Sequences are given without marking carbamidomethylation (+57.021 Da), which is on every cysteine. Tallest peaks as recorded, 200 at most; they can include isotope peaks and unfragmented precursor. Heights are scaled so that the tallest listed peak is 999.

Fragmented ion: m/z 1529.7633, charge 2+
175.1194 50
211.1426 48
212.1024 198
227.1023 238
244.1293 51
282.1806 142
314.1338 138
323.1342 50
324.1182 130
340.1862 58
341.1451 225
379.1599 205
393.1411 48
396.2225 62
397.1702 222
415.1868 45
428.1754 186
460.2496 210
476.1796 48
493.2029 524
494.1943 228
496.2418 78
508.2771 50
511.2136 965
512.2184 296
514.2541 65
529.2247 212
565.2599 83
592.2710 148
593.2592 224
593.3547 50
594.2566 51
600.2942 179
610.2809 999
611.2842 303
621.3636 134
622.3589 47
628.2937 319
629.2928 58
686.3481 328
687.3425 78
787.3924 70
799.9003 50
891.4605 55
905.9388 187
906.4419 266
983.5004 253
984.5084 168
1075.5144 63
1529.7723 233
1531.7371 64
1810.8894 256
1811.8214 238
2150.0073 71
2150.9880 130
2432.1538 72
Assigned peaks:
m/z 175.1194: y1 +R
m/z 460.2496: y4 +PTS
m/z 686.3481: y6 +PE
m/z 787.3924: y7 +T
m/z 983.5004: y9 +PV
m/z 1810.8894: y17
m/z 905.9388: y17^2
m/z 1075.5144: y20^2 +PEL
m/z 212.1024: b2 +NP
m/z 341.1451: b3 +E
m/z 428.1754: b4 +S
m/z 529.2247: b5 +T
m/z 628.2937: b6 +V
m/z 323.1342: b3-H2O
m/z 324.1182: b3-NH3
m/z 511.2136: b5-H2O
m/z 610.2809: b6-H2O
m/z 891.4605: b9-H2O
m/z 600.2942: a6
m/z 211.1426: internal PI
m/z 227.1023: internal PE
m/z 282.1806: internal PIA
m/z 314.1338: internal PES
m/z 340.1862: internal PEL
m/z 508.2771: internal PIAPE
m/z 621.3636: internal PIAPEL
m/z 512.2184: b5-H2O isotope
m/z 611.2842: b6-H2O isotope
m/z 629.2928: b6 isotope
m/z 906.4419: y17^2 isotope
m/z 984.5084: y9 isotope
Leading candidate: NPESTVPIAPELPPSTSTEQPVTPEPTSR
Confidence in the match: very likely, 90%
Mods: none
Chemical formula: C132H212N34O49
Calculated mass: 3057.5142 Da
Explained intensity: 69%
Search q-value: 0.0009
From protein: Mediator of DNA damage checkpoint protein 1 (MDC1, Q14676)
Residues: 1362-1390
Protein's organism: Homo sapiens
Neutral mass: 3057.512 Da
Order not fixed by the main ion series: N1-P2, P7-A9, P10-L12, P13-Q20, P21-V22, P24-E25, P26-S28

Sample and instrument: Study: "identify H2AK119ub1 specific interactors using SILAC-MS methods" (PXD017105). Sample origin: Homo sapiens. The study seeks nuclear proteins that bind specifically to nucleosomes carrying H2A lysine 119 monoubiquitination. Immobilised unmodified H2A or H2AK119ub1 mononucleosomes were incubated with SILAC light or heavy 293T nuclear extracts, and the pull-downs were combined and analysed in forward and label-swapped reverse experiments, each in duplicate. Recorded for this sample: strain: HEK293T; material: nuclear extract pull-down; extract: mononucleosome pull-down, in-gel digest; bait: H2AK119ub1 mononucleosome and unmodified H2A mononucleosome mixed. Digest: trypsin. Which instrument and fragmentation? Q Exactive and HCD.